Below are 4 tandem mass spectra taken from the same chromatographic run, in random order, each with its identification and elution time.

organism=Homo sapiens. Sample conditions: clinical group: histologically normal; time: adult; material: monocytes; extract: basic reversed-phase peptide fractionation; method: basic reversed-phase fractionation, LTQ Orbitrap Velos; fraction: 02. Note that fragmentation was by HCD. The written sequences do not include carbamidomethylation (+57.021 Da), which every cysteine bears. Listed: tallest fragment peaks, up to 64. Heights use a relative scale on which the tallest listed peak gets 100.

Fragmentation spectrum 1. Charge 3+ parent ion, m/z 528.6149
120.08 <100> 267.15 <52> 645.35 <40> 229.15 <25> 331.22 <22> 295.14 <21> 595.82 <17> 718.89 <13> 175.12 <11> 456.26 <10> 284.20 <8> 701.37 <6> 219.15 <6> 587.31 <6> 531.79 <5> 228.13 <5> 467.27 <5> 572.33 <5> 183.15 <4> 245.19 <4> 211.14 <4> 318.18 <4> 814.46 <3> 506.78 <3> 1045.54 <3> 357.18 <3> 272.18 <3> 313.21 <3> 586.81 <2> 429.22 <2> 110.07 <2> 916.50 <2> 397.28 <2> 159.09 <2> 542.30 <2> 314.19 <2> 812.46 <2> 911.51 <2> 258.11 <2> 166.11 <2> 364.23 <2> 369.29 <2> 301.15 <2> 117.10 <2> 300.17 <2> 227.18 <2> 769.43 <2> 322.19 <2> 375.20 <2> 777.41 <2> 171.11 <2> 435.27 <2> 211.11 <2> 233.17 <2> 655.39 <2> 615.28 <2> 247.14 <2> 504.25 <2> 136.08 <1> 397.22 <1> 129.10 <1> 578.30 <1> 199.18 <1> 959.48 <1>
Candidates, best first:
* FFVQEFNLIDRR, 99%
Matched peaks: {"120.08": "imm. F", "267.15": "a2", "645.35": "y10 2+", "331.22": "y2", "295.14": "b2", "595.82": "y9 2+", "718.89": "y11 2+", "175.12": "y1", "219.15": "int(FV-CO)", "587.31": "y9-NH3 2+", "531.79": "y8 2+", "228.13": "int(VQ)", "467.27": "y7 2+", "1045.54": "y8-NH3", "357.18": "int(VQE)", "313.21": "y2-H2O", "586.81": "y9-H2O 2+", "429.22": "y3-NH3", "916.50": "y7-NH3", "542.30": "y4-NH3", "314.19": "y2-NH3", "258.11": "int(QE)", "166.11": "y2 2+", "227.18": "int(LI)", "769.43": "y6-NH3", "375.20": "int(FVQ)", "655.39": "y5-NH3", "247.14": "int(FV)", "504.25": "int(FVQE)", "199.18": "int(LI-CO)"}
Retention time: 44.4 min

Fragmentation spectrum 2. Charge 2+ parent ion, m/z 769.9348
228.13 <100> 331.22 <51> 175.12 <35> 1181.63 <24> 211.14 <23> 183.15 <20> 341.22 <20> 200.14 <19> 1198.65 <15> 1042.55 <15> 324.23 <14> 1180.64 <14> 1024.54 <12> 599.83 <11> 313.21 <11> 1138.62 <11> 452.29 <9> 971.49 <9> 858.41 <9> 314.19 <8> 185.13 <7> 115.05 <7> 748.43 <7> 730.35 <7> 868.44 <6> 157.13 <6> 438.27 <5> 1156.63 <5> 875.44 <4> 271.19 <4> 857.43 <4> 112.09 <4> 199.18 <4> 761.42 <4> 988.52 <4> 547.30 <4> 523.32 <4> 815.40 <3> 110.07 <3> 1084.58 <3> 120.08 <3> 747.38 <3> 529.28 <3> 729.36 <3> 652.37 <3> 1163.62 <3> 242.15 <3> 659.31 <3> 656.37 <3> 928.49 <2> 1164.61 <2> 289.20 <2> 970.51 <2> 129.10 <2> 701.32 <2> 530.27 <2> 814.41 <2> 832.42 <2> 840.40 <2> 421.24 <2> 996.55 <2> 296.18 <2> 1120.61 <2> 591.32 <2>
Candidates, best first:
* (+43.01)-ALLPLLQAETDRR, 99%
Matched peaks: {"228.13": "b2", "331.22": "y2", "175.12": "y1", "1181.63": "y10-NH3", "211.14": "int(LP)", "183.15": "int(LP-CO)", "341.22": "b3", "200.14": "a2", "1198.65": "y10", "324.23": "int(LLP)", "1180.64": "y10-H2O", "599.83": "y10 2+", "313.21": "y2-H2O", "452.29": "int(PLLQ)", "971.49": "y8-NH3", "858.41": "y7-NH3", "314.19": "y2-NH3", "115.05": "b1", "730.35": "y6-NH3", "438.27": "b4", "875.44": "y7", "857.43": "y7-H2O", "112.09": "imm. R-NH3", "761.42": "prec-NH3 2+", "988.52": "y8", "547.30": "y4", "523.32": "int(PLLQA)", "1084.58": "y9-NH3", "747.38": "y6", "529.28": "y4-H2O", "729.36": "y6-H2O", "652.37": "int(PLLQAE)", "242.15": "int(LQ)", "659.31": "y5-NH3", "656.37": "y11 2+", "970.51": "y8-H2O", "530.27": "y4-NH3", "591.32": "y10-NH3 2+"}
Retention time: 58.4 min

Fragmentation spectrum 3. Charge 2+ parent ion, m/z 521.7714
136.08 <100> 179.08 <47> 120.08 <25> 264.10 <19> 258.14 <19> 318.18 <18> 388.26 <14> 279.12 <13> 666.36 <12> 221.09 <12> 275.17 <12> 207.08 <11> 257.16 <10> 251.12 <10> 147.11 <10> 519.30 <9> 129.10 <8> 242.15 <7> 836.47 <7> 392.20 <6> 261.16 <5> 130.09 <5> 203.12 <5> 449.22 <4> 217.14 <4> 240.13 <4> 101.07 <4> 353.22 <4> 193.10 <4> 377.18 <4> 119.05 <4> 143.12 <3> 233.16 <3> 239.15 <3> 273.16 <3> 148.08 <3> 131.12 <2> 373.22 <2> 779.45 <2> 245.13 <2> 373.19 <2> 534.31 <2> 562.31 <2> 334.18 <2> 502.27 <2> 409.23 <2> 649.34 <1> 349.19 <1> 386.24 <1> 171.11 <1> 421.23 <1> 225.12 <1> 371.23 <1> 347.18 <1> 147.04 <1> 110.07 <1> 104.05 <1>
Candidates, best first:
* (+43.01)-YGLFMLQK, 99%
Matched peaks: {"136.08": "imm. Y", "179.08": "a1", "120.08": "imm. F", "264.10": "b2", "258.14": "y2-NH3", "318.18": "int(GLF)", "388.26": "y3", "279.12": "int(FM)", "666.36": "y5", "275.17": "y2", "207.08": "b1", "257.16": "y2-H2O", "251.12": "int(FM-CO)", "147.11": "y1", "519.30": "y4", "129.10": "y1-H2O", "242.15": "int(LQ)", "836.47": "y7", "392.20": "int(LFM)", "261.16": "int(LF)", "130.09": "y1-NH3", "449.22": "int(GLFM)", "217.14": "int(ML-CO)", "101.07": "imm. Q", "377.18": "b3", "143.12": "int(GL-CO)", "233.16": "int(LF-CO)", "779.45": "y6", "245.13": "int(ML)", "373.19": "int(MLQ)", "502.27": "y4-NH3", "649.34": "y5-NH3", "349.19": "a3", "171.11": "int(GL)", "371.23": "y3-NH3", "104.05": "imm. M"}
Retention time: 59.9 min

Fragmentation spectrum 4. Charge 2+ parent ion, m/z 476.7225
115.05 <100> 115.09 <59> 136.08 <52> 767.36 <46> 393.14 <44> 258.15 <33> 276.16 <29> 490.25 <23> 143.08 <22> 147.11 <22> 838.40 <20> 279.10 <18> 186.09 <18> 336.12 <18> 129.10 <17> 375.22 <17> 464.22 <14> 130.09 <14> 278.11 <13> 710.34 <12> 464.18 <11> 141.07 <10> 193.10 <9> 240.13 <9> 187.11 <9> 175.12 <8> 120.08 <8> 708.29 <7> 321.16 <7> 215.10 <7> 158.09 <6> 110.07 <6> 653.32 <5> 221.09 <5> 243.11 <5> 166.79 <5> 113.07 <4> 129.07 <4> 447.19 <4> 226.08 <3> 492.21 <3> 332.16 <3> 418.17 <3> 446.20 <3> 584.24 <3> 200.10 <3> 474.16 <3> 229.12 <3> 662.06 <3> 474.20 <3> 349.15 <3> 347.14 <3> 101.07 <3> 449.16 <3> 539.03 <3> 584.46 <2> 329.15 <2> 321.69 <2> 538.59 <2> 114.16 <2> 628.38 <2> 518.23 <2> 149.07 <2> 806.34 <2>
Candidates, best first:
* (+43.01)-AAGGYDVEK, 99%
Matched peaks: {"115.05": "b1", "136.08": "imm. Y", "767.36": "y7", "393.14": "int(GGYD)", "258.15": "y2-H2O", "276.16": "y2", "490.25": "y4", "147.11": "y1", "838.40": "y8", "279.10": "int(YD)", "186.09": "b2", "336.12": "int(GYD)", "129.10": "y1-H2O", "375.22": "y3", "130.09": "y1-NH3", "278.11": "int(GGY)", "710.34": "y6", "193.10": "int(GY-CO)", "187.11": "int(DV-CO)", "215.10": "int(DV)", "158.09": "a2", "653.32": "y5", "221.09": "int(GY)", "243.11": "b3", "129.07": "int(AG)", "229.12": "int(VE)", "349.15": "int(AGGY)", "101.07": "int(AG-CO)", "806.34": "b8"}
Retention time: 21.0 min